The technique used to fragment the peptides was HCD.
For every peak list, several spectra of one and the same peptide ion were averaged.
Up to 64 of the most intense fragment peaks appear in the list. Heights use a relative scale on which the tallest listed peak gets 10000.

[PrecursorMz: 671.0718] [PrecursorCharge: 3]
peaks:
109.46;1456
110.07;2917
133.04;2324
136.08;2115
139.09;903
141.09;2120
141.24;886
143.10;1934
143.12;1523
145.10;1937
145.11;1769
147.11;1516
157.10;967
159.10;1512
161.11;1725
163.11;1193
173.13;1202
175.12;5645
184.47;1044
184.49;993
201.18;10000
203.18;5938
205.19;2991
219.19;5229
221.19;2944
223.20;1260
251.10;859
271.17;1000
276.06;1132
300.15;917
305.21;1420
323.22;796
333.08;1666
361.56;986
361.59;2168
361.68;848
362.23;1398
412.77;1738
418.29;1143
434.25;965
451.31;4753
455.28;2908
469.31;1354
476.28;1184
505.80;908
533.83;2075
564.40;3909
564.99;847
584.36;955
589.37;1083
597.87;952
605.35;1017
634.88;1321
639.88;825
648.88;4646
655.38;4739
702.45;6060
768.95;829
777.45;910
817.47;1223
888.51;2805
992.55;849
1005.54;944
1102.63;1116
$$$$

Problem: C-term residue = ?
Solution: R, arginine.

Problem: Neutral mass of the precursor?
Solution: That works out to 2010.194 Da: (m/z − 1.00728) × 3.

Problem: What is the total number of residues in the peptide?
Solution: Length: 13 residues.

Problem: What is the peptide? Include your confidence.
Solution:
1. (+304.21)-GK(+304.21)DTIADIITSIR 0.99

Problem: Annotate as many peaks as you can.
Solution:
* 175.12 = y1
* 476.28 = y4
* 589.37 = y5
* 702.45 = y6
* 817.47 = y7
* 888.51 = y8
* 1102.63 = y10
* 362.23 = b1
* 455.28 = b3++
* 505.80 = b4++
* 597.87 = b6++
* 655.38 = b7++
* 271.17 = y2-NH3
* 300.15 = int. IAD
* 305.21 = cleaved tag

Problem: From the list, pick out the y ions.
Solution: y1, y4, y5, y6, y7, y8 and y10.

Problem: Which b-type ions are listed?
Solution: b1, b3, b4, b6 and b7.

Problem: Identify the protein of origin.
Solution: Small ribosomal subunit protein uS8c (rps8, P56801), residues 2 to 14.

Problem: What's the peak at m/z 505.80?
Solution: m/z 505.80 is assigned as b4++, that is, the first 4 residues (GKDT), charge 2+.